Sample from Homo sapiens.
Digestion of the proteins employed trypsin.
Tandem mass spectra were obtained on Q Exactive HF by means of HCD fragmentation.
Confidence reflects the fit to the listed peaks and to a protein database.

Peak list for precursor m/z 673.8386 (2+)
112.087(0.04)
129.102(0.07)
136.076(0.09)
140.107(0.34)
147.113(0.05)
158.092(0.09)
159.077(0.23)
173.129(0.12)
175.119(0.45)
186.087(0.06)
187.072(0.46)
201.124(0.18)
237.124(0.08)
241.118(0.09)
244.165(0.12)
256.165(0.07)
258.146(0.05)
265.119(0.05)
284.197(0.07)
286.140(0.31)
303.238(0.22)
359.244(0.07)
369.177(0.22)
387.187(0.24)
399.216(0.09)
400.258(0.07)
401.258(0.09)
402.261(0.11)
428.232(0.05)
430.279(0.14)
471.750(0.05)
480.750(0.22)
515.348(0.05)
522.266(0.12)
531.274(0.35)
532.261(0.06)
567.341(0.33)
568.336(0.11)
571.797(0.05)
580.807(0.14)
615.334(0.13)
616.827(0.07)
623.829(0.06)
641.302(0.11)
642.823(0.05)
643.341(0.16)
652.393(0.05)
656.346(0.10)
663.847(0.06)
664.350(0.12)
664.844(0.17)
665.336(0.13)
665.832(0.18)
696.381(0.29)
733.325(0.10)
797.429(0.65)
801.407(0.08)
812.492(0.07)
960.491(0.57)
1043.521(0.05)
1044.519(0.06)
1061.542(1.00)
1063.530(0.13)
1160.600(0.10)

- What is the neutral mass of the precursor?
  The expression (m/z − 1.00728) × 2 evaluates to 1345.663 Da.

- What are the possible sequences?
  DAVTYTEHAK(+56.03)R (90%)

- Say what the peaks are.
  175.119: y1; 359.244: y2; 430.279: y3; 567.341: y4; 696.381: y5; 797.429: y6; 399.216: y6++; 960.491: y7; 480.750: y7++; 1061.542: y8; 531.274: y8++; 1160.600: y9; 580.807: y9++; 187.072: b2; 286.140: b3; 387.187: b4; 158.092: y1-NH3; 1043.521: y8-H2O; 1044.519: y8-NH3; 522.266: y8-H2O++; 571.797: y9-H2O++; 369.177: b4-H2O; 159.077: a2; 258.146: a3; 173.129: int VT-CO; 201.124: int VT; 237.124: int TY-CO; 256.165: int AK(+56.03); 265.119: int TY; 112.087: imm. R-NH3; 136.076: imm. Y

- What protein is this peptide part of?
  Histone H4 (H4C1, P62805), residues 69 to 79.